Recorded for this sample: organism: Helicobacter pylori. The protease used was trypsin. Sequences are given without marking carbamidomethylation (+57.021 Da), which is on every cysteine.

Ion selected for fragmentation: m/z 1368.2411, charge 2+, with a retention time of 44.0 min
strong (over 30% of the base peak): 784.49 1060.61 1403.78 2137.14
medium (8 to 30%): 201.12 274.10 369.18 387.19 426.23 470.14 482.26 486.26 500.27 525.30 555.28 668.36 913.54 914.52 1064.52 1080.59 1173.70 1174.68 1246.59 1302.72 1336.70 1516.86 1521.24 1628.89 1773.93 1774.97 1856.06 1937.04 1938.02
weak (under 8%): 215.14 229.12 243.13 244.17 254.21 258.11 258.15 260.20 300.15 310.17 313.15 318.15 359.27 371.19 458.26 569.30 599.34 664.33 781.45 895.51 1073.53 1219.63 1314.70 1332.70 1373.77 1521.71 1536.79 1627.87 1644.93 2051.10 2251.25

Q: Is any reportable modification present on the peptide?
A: No modification to report.

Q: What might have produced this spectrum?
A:
1. VSEGIISLYEQLTEIFEPSQLVLK [firm]

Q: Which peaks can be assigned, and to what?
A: int IS (201.12); int LT (215.14); int EI (243.13); int EQ (258.11); y2 (260.20); int SEG (274.10); int EGI (300.15); int PSQ (313.15); y3 (359.27); int EQL (371.19); int SEGI (387.19); int PSQL (426.23); a5 (458.26); b5 (486.26); int PSQLV (525.30); b6 (599.34); b7-H2O (668.36); b8-H2O (781.45); y7 (784.49); y8-H2O (895.51); y8 (913.54); y9 (1060.61); b10-H2O (1073.53); y10 (1173.70); b11 (1219.63); y11 (1302.72); b12-H2O (1314.70); b12 (1332.70); y12 (1403.78); y13 (1516.86); y14-NH3 (1627.87); y14 (1644.93); y15 (1773.93); y16 (1937.04); y18 (2137.14)

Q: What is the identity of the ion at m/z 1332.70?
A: Ion b12 is the peak at m/z 1332.70: the first 12 residues (VSEGIISLYEQL), charge 1+.

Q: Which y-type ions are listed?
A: y2, y3, y7, y8, y9, y10, y11, y12, y13, y14, y15, y16 and y18.